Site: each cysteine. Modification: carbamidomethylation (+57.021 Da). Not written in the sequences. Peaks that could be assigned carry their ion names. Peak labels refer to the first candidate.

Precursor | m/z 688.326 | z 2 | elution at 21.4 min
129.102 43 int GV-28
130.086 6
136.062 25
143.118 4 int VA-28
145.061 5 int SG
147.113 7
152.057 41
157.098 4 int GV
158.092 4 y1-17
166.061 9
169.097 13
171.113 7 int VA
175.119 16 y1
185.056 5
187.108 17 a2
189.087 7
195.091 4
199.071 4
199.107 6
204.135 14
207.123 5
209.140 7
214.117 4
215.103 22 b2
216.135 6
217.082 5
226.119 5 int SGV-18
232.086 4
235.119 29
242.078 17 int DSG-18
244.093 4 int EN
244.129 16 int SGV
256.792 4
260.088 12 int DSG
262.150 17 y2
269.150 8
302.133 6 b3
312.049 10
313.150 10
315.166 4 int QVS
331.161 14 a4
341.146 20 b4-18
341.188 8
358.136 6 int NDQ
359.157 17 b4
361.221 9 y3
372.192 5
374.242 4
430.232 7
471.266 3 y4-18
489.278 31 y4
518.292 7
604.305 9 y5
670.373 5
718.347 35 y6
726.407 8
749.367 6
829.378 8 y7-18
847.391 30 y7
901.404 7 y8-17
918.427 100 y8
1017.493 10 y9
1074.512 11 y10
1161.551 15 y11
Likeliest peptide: VDSGVAENDQVSR, 0.99
Calculated monoisotopic mass: 1374.6375 Da | Intensity explained: 65% | Bonds covered: 11 of 12 | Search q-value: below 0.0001 | From protein: Biotin carboxylase (PMI3559, B4EWF1) | Protein's organism: Proteus mirabilis

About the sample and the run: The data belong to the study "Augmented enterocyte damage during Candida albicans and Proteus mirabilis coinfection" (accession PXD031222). The study covers Candida albicans and Proteus mirabilis HI4320. Experimental condition: strain: HI4320; medium: KBM cell culture medium; treatment: none (unconditioned medium); time: 5 h. enzyme=trypsin. What were the spectra measured on? Q Exactive HF.